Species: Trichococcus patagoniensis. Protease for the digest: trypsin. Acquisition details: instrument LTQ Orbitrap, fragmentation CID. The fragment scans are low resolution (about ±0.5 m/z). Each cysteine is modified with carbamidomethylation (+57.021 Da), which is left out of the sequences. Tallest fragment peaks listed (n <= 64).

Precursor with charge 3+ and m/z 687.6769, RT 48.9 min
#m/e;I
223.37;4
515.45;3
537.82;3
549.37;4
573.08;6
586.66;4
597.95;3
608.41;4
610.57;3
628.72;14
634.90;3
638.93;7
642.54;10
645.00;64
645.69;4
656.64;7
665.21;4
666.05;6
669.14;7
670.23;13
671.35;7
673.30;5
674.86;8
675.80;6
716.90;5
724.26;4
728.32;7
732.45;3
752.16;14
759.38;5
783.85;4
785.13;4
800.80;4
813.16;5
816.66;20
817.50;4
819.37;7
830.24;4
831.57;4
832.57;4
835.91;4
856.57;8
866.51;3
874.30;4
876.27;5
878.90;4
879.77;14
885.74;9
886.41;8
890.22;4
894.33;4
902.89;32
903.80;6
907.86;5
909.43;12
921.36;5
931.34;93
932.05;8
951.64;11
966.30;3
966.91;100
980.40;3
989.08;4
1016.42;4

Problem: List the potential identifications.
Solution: {"GAAGGDEAALFAGKLFGMYSK": "99%"}

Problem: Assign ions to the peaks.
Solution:
y19++	966.91
y18++	931.34
y19+++	645.00
y17++	902.89
y15++	816.66
y14++	752.16
y13++	716.90
y6	732.45

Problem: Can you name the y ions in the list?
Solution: y6, y13, y14, y15, y17, y18 and y19.

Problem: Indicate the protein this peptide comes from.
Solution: Peptide chain release factor 1 (prfA, A0A2T5IN49), residues 116 to 136.